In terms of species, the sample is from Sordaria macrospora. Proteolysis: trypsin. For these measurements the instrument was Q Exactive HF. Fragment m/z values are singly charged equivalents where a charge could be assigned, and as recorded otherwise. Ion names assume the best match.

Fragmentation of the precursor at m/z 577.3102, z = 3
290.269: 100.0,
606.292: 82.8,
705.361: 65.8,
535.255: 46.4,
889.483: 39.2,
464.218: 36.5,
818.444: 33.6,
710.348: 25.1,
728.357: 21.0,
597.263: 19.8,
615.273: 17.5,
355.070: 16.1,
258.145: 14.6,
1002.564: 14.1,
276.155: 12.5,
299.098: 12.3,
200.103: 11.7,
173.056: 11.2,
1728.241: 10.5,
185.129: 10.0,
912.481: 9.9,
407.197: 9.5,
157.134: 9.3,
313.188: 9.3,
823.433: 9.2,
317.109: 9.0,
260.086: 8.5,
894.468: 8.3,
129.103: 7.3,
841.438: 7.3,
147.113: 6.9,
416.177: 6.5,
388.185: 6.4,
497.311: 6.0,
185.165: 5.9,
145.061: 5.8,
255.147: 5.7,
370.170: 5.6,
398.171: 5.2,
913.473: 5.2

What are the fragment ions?
147.113: y1 +K, 276.155: y2 +E, 407.197: y3 +M, 464.218: y4 +G, 535.255: y5 +A, 606.292: y6 +A, 705.361: y7 +V, 818.444: y8 +L, 889.483: y9 +A, 1002.564: y10 +I, 173.056: b2 +DG, 260.086: b3 +S, 317.109: b4 +G, 416.177: b5 +V, 615.273: b8 +GAA, 728.357: b9 +L, 841.438: b10 +I, 912.481: b11 +A, 129.103: y1-H2O, 258.145: y2-H2O, 299.098: b4-H2O, 398.171: b5-H2O, 597.263: b8-H2O, 710.348: b9-H2O, 823.433: b10-H2O, 894.468: b11-H2O, 145.061: a2, 388.185: a5, 157.134: internal AL-CO, 185.129: internal AL, 200.103: internal GAA, 313.188: internal GAAL

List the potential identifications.
DGSGVGAALIALVAAGMEK (99%)